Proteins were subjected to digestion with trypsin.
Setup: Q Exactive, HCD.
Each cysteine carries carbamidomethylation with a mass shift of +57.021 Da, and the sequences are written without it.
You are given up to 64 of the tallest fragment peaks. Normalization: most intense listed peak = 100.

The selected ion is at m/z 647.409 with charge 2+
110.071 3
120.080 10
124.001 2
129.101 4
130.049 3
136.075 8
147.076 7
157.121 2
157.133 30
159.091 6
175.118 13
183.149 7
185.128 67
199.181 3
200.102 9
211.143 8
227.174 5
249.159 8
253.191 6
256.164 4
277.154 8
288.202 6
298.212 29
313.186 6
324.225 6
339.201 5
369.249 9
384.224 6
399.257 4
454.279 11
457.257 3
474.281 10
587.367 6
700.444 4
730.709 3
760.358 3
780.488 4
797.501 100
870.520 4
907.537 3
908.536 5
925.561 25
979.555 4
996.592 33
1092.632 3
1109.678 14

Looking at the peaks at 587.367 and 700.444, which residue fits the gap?
The step is 113.077; leucine or isoleucine (L/I) has residue mass 113.084 and matches it.

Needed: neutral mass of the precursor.
1292.803 Da, i.e. (m/z − 1.00728) × 2.

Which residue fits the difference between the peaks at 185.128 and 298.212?
Difference 113.084, in line with leucine or isoleucine (L/I) (residue mass 113.084).

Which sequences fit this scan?
ALLAQPLLWLR (confident)

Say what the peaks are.
mz,ion
175.118,y1+
288.202,y2+
474.281,y3+
587.367,y4+
700.444,y5+
797.501,y6+
399.257,y6++
925.561,y7+
996.592,y8+
1109.678,y9+
185.128,b2+
298.212,b3+
369.249,b4+
457.257,y3-NH3+
908.536,y7-NH3+
157.133,a2+
183.149,int. PL-CO
199.181,int. LL-CO
200.102,int. AQ
211.143,int. PL
227.174,int. LL
313.186,int. LAQ
324.225,int. PLL
339.201,int. QPL
159.091,immonium W